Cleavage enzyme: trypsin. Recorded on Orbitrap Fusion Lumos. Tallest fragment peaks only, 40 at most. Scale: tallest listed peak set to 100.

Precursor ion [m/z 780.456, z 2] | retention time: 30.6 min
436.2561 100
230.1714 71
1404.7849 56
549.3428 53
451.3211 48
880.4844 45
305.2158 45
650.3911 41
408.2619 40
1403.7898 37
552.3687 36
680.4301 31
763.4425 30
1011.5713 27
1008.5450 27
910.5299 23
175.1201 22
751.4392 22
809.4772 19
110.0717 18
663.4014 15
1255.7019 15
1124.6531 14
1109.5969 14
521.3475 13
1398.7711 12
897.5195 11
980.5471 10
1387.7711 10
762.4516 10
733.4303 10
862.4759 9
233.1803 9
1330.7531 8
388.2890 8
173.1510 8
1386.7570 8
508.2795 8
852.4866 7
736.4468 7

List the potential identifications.
- (+304.21)-MLTTEQTK(+304.21) [0.99]

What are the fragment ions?
305.2158 [tag ion], 408.2619 [a(1)], 436.2561 [b(1)], 451.3211 [y(1)], 521.3475 [a(2)], 549.3428 [b(2)], 552.3687 [y(2)], 650.3911 [b(3)], 663.4014 [y(3)-NH3], 680.4301 [y(3)], 733.4303 [b(4)-H2O], 751.4392 [b(4)], 809.4772 [y(4)], 852.4866 [a(5)], 862.4759 [b(5)-H2O], 880.4844 [b(5)], 910.5299 [y(5)], 980.5471 [a(6)], 1008.5450 [b(6)], 1011.5713 [y(6)], 1109.5969 [b(7)], 1124.6531 [y(7)]

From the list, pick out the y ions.
y1, y2, y3, y4, y5, y6 and y7.

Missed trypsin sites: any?
No site was missed.